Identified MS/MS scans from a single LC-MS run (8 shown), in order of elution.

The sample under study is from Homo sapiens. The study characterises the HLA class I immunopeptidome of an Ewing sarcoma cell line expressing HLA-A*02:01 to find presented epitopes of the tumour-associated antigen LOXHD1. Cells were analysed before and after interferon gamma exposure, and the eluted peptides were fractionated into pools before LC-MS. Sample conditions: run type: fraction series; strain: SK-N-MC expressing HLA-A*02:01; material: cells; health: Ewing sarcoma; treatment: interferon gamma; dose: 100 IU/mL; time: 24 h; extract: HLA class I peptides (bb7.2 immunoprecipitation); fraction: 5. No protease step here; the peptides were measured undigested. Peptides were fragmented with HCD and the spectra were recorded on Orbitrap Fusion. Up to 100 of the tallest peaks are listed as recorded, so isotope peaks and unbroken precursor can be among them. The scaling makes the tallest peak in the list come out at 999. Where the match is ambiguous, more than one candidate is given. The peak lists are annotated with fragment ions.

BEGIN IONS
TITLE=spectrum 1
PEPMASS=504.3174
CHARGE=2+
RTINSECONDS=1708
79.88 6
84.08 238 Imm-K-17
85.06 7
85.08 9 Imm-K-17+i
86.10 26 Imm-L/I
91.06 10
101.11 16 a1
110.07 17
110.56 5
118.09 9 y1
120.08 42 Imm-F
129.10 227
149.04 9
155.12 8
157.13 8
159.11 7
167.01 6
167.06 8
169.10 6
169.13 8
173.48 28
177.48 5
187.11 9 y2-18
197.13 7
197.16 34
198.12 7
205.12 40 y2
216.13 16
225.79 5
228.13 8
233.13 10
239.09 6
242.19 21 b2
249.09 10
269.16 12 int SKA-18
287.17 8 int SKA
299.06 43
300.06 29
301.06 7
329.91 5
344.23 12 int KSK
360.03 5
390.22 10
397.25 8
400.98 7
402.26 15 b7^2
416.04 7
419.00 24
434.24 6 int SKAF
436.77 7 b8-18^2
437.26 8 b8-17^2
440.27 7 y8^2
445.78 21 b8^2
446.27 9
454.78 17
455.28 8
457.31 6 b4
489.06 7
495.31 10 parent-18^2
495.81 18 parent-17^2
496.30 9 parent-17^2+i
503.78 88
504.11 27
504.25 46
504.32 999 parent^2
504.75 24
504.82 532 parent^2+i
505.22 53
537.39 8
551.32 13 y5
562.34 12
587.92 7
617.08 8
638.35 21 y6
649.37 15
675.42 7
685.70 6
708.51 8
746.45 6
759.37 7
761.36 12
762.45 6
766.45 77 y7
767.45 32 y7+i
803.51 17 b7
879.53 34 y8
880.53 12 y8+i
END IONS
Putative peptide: KIKSKAFSV, confident, 99%
Organism: Homo sapiens

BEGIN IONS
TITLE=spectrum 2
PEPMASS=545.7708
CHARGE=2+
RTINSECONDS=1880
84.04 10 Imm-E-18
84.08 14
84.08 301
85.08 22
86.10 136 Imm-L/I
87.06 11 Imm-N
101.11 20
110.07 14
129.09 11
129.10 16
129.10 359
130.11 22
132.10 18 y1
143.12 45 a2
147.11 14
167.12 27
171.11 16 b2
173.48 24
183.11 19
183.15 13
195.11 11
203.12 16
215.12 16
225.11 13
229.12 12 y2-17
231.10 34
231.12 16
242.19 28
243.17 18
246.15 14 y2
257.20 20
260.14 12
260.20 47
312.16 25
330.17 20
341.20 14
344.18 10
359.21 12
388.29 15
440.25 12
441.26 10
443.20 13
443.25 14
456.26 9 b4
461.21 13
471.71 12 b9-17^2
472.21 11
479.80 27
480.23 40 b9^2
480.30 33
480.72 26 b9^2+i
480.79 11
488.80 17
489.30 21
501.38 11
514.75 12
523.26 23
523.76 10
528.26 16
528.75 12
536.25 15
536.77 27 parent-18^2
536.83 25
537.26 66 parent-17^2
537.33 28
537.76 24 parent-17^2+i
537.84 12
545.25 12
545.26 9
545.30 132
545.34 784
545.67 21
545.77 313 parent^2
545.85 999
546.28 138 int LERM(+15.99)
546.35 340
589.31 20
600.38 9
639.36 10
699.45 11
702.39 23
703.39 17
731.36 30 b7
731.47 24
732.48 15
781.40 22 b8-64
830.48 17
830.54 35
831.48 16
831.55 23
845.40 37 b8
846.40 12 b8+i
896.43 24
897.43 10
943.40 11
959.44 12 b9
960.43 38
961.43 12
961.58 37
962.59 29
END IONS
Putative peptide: GLERM(+15.99)GANNL, confident, 99%
Organism: Homo sapiens

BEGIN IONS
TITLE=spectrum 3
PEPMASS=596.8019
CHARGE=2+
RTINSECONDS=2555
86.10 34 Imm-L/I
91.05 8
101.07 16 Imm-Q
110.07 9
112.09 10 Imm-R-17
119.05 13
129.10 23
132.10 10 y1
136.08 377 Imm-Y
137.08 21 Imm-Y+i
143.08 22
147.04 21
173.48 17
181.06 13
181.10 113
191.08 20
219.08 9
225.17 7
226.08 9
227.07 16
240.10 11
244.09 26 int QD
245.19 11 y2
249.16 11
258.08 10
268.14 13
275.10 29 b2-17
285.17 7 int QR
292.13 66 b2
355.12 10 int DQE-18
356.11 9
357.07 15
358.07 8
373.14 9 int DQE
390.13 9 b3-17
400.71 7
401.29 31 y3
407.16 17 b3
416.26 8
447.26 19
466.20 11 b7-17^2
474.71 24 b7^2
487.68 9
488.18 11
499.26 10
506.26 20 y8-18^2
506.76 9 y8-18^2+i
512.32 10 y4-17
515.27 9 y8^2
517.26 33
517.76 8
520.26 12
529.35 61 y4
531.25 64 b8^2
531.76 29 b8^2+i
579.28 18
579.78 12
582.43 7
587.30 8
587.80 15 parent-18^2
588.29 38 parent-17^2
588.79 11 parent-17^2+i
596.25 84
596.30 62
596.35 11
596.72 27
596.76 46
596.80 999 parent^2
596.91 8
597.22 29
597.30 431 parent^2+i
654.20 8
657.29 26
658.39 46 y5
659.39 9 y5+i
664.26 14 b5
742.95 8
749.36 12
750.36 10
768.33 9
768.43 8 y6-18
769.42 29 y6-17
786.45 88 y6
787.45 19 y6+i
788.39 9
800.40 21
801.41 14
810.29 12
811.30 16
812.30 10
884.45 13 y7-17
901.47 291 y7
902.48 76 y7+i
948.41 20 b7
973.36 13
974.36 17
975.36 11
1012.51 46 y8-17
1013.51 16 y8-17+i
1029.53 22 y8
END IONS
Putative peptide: YQDQEQRIL, confident, 99%
Organism: Homo sapiens

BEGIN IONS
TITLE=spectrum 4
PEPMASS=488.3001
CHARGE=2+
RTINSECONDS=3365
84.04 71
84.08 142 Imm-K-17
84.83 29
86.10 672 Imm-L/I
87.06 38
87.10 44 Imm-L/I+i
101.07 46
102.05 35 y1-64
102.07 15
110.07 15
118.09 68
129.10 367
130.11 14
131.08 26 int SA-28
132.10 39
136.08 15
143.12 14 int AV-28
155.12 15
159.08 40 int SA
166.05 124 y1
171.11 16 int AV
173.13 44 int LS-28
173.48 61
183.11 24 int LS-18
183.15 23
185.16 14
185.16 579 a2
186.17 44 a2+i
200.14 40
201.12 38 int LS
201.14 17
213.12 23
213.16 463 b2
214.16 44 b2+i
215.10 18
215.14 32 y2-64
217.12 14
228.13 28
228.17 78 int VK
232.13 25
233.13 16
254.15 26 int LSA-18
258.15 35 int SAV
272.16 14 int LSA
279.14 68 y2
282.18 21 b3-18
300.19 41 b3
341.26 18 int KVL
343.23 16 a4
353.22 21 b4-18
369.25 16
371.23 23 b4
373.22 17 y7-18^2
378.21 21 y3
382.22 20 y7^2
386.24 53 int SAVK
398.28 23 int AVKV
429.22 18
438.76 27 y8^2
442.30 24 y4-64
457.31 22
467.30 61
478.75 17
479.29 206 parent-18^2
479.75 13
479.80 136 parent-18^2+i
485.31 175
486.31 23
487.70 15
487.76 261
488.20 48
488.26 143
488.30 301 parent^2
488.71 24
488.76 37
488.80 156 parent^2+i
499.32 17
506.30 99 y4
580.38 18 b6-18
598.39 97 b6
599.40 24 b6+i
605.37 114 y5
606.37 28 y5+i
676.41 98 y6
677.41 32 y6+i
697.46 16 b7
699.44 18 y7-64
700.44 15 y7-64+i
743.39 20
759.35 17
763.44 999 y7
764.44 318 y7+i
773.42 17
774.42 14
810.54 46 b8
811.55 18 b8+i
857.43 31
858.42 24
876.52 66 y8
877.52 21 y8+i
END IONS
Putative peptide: VLSAVKVLM(+15.99), confident, 99%

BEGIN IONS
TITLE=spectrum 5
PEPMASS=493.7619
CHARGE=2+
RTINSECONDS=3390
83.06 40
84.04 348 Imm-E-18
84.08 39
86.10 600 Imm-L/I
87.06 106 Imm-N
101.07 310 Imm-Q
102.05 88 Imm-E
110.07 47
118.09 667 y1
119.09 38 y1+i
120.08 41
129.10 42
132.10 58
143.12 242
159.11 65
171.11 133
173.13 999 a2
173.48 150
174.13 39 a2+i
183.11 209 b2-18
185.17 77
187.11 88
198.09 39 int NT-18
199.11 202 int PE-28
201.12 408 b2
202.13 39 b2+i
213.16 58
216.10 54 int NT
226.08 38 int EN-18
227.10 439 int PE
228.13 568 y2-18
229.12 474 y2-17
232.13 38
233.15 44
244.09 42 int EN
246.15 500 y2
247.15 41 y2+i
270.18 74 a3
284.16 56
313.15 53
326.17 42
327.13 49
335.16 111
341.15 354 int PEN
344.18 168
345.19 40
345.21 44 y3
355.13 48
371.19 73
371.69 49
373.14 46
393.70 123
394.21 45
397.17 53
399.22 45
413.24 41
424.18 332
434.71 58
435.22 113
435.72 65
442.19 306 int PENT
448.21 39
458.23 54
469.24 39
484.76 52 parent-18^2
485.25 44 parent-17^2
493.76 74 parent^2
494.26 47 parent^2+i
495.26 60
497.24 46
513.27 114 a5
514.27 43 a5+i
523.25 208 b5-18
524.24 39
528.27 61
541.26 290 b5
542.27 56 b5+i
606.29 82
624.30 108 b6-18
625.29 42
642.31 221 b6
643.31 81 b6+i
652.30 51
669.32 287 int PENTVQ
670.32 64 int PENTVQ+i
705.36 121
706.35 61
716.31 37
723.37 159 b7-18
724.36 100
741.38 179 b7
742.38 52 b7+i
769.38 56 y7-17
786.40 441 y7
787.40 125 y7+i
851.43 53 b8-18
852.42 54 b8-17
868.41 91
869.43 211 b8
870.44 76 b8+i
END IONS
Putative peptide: SLPENTVQV, confident, 99%
Organism: Homo sapiens
Another precursor seems to contribute: GLVEENPEV (2+, m/z 493.25): b2 171.11, y3 344.18, b4 399.22, y4 458.23, b5 528.27, y6 716.31, b8 868.41

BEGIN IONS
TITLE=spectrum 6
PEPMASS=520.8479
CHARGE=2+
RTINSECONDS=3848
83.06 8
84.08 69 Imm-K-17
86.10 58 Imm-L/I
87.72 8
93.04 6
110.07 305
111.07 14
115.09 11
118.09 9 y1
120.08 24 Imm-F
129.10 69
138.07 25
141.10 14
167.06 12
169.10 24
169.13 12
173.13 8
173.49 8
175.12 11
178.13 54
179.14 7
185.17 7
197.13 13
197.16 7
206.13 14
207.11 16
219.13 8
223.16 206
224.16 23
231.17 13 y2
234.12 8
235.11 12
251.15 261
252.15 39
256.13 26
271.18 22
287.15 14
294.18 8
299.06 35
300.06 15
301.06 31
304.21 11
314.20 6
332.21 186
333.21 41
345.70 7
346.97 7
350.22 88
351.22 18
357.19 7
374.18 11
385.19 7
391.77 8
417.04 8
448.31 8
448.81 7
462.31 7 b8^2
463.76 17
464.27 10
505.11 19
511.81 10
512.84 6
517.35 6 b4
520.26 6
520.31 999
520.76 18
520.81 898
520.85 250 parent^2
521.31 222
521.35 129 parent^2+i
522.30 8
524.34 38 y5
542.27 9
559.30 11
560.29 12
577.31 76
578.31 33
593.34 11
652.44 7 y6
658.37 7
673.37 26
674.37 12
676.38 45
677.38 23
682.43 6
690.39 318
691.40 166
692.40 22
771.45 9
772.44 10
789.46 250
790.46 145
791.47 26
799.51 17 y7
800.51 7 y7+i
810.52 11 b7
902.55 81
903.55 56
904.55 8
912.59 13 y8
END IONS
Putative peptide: KLFKPPVLV, fairly confident, 90%
Organism: Homo sapiens
Another precursor seems to contribute: HLVPASFRL (2+, m/z 520.31): b2 251.15, b3 350.22, y4 522.30, y5 593.34, y6 690.39, y7 789.46, y8 902.55

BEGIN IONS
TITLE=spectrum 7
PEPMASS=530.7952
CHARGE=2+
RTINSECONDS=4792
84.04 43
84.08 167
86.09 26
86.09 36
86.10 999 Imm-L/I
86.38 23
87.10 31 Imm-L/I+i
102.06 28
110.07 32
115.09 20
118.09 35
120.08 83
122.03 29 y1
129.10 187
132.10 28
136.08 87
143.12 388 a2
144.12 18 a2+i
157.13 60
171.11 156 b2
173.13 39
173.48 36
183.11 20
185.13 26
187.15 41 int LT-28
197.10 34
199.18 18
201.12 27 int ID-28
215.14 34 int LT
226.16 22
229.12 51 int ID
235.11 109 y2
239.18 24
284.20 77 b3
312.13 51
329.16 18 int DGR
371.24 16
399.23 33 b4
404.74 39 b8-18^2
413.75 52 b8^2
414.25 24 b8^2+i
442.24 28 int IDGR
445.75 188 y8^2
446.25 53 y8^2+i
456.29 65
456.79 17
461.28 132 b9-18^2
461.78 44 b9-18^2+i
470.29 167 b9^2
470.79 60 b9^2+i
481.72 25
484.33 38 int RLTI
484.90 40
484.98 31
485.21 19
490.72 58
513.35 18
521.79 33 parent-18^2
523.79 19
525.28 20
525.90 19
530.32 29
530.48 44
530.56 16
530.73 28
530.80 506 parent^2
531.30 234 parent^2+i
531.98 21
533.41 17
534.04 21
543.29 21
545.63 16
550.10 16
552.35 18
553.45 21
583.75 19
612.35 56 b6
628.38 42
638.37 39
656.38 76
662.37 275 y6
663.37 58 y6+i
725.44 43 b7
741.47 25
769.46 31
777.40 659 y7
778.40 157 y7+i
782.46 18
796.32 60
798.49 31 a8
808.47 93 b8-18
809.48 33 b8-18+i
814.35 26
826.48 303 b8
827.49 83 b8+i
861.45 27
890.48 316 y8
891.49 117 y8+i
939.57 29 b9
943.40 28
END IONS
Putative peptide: GLIDGRLTIC, confident, 99%
Organism: Homo sapiens

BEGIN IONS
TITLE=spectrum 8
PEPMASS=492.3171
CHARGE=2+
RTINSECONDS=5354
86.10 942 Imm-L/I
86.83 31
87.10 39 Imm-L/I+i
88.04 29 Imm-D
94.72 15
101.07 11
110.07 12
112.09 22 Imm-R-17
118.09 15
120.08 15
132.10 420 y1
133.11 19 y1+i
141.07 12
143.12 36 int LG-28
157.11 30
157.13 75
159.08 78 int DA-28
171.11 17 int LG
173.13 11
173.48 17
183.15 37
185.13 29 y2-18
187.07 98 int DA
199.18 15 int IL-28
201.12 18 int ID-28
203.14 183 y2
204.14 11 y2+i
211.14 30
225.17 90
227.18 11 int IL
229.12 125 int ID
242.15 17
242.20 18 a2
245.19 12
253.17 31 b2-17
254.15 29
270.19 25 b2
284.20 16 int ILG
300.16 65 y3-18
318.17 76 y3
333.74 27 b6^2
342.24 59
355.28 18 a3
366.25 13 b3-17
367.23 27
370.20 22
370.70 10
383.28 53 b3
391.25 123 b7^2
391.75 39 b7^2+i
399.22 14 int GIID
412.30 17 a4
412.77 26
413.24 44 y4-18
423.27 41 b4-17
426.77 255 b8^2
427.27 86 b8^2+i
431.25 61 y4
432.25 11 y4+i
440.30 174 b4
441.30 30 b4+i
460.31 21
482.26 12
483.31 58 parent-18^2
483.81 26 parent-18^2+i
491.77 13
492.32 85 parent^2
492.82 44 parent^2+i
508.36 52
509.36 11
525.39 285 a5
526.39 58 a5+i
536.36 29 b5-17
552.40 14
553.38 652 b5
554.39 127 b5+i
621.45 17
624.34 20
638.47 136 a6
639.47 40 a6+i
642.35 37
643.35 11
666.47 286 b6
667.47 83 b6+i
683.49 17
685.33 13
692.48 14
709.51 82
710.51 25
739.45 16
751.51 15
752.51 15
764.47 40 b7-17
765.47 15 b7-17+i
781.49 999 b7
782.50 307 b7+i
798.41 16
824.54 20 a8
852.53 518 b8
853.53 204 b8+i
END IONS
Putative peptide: RILGIIDAI, confident, 99%
Organism: Homo sapiens